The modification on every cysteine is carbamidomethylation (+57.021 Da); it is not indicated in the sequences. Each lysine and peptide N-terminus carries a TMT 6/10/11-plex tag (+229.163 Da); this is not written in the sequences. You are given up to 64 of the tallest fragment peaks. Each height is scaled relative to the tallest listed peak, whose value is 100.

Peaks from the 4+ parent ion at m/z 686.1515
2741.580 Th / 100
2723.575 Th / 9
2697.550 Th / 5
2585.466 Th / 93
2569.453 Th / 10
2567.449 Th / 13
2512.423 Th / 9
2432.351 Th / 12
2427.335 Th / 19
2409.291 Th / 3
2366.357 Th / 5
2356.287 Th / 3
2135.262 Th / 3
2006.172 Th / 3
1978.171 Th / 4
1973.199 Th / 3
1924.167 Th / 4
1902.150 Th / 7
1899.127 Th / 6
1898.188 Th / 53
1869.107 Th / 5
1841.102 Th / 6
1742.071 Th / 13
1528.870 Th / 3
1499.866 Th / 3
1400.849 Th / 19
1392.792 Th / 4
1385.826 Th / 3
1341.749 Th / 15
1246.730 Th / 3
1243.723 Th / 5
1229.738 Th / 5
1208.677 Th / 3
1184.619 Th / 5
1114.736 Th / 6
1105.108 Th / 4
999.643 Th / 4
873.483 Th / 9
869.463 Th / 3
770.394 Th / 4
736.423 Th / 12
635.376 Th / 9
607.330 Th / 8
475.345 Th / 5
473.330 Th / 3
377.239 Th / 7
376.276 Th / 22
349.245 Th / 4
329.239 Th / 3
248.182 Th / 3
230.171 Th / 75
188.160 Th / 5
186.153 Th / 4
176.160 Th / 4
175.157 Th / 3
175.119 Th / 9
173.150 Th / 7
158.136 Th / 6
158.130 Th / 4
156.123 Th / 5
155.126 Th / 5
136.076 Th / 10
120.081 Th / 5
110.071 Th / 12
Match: FTEYVKDGLKHTCVK [0.99]
Mods: only the fixed ones; Formula: C114[13C]16H209N25[15N]4O32S; Precursor mass error: +0.4 ppm; Bond coverage: 10 of 14; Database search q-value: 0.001; Source protein: Mitochondrial import inner membrane translocase subunit Tim21 (TIMM21, Q9BVV7); Protein's organism: Homo sapiens
Marked peaks: Imm-H (110.07), Imm-F (120.08), Imm-Y (136.08), tag ion (230.17), a1 (349.25), y1 (376.28), b1 (377.24), y2 (475.35), b3 (607.33), y3 (635.38), y4 (736.42), b4 (770.39), b5 (869.46), y5 (873.48), b7 (1341.75), y8 (1400.85), b10 (1869.11), a11 (1978.17), b11 (2006.17), y12 (2135.26), p (2741.58)

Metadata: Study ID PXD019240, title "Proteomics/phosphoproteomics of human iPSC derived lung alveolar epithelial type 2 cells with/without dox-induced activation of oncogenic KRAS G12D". Organism of origin: Homo sapiens. Experimental condition: strain: iPSC line with NKX2-1 GFP and SFTPC tdTomato reporters; material: iPSC-derived alveolar epithelial type 2 cells; genotype: doxycycline-inducible KRAS G12D in AAVS1; extract: whole proteome; tmt mix: doxycycline vs vehicle. Protein cleavage by trypsin. For these measurements the instrument was Q Exactive HF-X. Processing: isotope clusters collapsed and converted to charge 1; other peaks left as measured.